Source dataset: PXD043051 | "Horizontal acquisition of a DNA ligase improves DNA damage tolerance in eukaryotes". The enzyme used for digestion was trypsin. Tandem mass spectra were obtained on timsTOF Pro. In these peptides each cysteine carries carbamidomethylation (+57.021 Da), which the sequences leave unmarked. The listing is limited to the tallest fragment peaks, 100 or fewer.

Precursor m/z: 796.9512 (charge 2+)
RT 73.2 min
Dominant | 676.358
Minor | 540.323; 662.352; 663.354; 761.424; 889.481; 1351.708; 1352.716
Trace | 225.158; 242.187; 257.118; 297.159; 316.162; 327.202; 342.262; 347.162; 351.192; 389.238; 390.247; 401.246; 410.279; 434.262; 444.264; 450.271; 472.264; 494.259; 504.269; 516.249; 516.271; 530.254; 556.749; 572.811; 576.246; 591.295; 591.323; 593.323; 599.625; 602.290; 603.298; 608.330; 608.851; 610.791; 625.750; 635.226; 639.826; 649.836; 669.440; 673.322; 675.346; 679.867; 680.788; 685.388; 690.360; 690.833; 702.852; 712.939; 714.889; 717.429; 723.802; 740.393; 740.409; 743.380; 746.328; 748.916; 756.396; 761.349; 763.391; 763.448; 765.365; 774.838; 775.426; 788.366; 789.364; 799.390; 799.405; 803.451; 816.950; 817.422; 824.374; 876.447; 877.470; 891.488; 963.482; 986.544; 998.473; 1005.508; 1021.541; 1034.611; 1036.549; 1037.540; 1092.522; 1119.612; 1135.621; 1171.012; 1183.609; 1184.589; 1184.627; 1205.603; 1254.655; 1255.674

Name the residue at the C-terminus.
It is lysine (K).

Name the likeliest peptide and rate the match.
LKPAFFQVLCEIK (prob. 0.99)

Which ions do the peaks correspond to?
676.358 is y11++, 1352.716 is y11+ M+1, 1351.708 is y11+, 761.424 is y6+, 662.352 is y5+, 540.323 is b5-NH3+, 889.481 is y7+, 1183.609 is y9+, 690.360 is int. PAFFQV, 1036.549 is y8+, 516.249 is int. LCEI, 389.238 is y3+, 242.187 is b2+, 740.409 is y12++, 444.264 is int. KPAF, 714.889 is b12-H2O++, 1254.655 is y10+, 225.158 is b2-NH3+, 591.295 is int. PAFFQ, 410.279 is b4+

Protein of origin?
Uncharacterized protein (EDS130_LOCUS17139, A0A814K0X5, Adineta ricciae), residues 89 to 101; number of other genes with the same peptide: 11.

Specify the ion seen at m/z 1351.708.
For m/z 1351.708, the assignment is y11+: the last 11 residues (PAFFQVLCEIK), charge 1+.

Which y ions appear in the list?
y3, y5, y6, y7, y8, y9, y10, y11 and y12.

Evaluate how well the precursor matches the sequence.
+5.2 ppm, based on a calculated m/z of 796.9471.